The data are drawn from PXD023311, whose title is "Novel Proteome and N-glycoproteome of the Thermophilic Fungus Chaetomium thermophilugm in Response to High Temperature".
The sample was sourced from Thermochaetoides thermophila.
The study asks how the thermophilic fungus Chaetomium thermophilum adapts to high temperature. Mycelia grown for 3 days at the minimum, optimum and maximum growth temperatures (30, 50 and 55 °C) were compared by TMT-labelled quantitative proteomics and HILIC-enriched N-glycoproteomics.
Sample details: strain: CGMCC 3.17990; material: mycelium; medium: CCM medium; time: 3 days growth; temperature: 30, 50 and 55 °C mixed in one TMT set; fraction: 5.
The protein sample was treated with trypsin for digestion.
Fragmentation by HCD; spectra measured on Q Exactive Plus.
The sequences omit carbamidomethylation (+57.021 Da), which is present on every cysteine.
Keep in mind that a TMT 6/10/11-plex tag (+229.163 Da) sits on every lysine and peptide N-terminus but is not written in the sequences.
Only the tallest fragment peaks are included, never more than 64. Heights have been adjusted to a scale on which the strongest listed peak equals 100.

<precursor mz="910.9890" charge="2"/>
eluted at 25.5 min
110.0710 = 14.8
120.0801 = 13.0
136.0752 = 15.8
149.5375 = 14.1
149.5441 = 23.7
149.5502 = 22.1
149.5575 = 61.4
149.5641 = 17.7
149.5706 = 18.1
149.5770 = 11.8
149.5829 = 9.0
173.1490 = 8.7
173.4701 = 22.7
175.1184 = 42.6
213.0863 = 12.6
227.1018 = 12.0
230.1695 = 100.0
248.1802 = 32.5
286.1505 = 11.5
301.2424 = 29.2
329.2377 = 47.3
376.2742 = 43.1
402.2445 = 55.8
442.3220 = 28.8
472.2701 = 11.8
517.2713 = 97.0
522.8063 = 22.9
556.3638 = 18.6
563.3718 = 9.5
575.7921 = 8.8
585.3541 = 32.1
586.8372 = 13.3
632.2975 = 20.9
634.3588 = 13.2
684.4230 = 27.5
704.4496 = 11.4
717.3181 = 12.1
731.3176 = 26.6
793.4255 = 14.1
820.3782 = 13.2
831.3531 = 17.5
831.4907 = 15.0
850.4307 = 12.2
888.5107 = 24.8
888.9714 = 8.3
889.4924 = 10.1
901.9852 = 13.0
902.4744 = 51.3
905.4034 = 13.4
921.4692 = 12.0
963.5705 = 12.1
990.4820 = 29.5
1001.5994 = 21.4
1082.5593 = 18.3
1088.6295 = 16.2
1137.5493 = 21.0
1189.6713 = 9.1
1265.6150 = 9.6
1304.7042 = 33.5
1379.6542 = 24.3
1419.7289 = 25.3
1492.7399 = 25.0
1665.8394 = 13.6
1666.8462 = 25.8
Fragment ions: {"175.12": "y1", "402.24": "y3", "517.27": "y4", "632.30": "y5", "820.38": "y7", "990.48": "y9", "1137.55": "y10", "1265.62": "y11", "1379.65": "y12", "1492.74": "y13", "329.24": "b1", "442.32": "b2", "556.36": "b3", "684.42": "b4", "831.49": "b5", "888.51": "b6", "1001.60": "b7", "1088.63": "b8", "1189.67": "b9", "1304.70": "b10", "1419.73": "b11", "286.15": "y2-NH3", "301.24": "a1", "901.99": "prec-H2O++", "902.47": "prec-NH3++", "120.08": "imm(F)", "230.17": "whole tag"}
Top candidate: VLNQFGLSTN(deam)DVQR
Chance of being right: 99%
Other contenders: -
Formula: C76[13C]4H130N21[15N]O26 | Mass error: +0.2 ppm | Intensity explained: 56% | Source protein: acetyl-CoA C-acyltransferase (CTHT_0045020, G0S994) | Residues the ladder does not order: V12-Q13